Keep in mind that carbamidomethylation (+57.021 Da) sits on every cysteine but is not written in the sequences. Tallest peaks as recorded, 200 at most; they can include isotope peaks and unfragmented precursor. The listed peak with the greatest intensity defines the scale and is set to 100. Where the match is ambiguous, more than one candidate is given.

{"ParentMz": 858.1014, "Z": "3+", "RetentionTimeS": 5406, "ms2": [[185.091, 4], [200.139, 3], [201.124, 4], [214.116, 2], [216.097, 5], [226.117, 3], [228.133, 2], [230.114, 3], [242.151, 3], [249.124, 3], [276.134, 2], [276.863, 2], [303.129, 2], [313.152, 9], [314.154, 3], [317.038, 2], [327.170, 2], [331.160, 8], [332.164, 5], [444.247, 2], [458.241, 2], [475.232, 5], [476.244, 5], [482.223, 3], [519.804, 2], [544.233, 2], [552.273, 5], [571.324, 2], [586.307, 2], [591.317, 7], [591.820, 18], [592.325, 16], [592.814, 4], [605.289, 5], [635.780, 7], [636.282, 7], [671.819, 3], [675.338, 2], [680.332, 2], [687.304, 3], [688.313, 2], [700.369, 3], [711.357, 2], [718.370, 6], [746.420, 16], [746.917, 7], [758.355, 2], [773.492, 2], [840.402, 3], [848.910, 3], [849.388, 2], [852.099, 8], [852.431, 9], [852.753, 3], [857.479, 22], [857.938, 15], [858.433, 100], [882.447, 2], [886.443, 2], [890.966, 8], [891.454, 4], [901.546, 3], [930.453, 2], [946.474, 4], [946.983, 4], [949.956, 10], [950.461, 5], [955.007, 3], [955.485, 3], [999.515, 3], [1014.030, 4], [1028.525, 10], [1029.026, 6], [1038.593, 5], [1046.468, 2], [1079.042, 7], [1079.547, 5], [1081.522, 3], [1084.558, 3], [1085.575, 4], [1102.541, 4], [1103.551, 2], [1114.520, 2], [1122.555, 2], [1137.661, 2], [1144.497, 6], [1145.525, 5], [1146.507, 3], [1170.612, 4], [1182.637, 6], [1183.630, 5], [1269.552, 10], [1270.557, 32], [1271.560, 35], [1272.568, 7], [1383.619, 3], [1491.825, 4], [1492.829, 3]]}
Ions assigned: 773.492 [y7]; 901.546 [y8]; 1038.593 [y9]; 519.804 [y9++]; 1137.661 [y10]; 1491.825 [y13]; 746.420 [y13++]; 890.966 [y16++]; 955.007 [y17++]; 1028.525 [y18++]; 1079.042 [y19++]; 216.097 [b2]; 303.129 [b3]; 882.447 [y16-NH3++]; 946.474 [y17-NH3++]; 1170.612 [y21-NH3++]; 852.099 [parent-H2O+++]; 746.917 [y13++ isotope]; 852.431 [parent-H2O+++ isotope]; 946.983 [y17-NH3++ isotope]; 1029.026 [y18++ isotope]; 1079.547 [y19++ isotope]; 1492.829 [y13 isotope]
Best candidate: QSSLTFQSSDPEQVHQSLLTAIR
Match probability: 0.99
Molecular formula: C110H178N32O39; Matched intensity: 20%; Backbone bonds with an ion: 11 of 22; Precursor neutral mass: 2571.282 Da

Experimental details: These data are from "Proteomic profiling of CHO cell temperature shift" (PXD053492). The biological source of the sample is Cricetulus griseus. Experimental condition: strain: CHO-K1 (monoclonal antibody producing); material: cells; medium: SFM-II; treatment: 37 °C (no shift). Digest: trypsin. Fragmentation by HCD; spectra measured on Orbitrap Eclipse.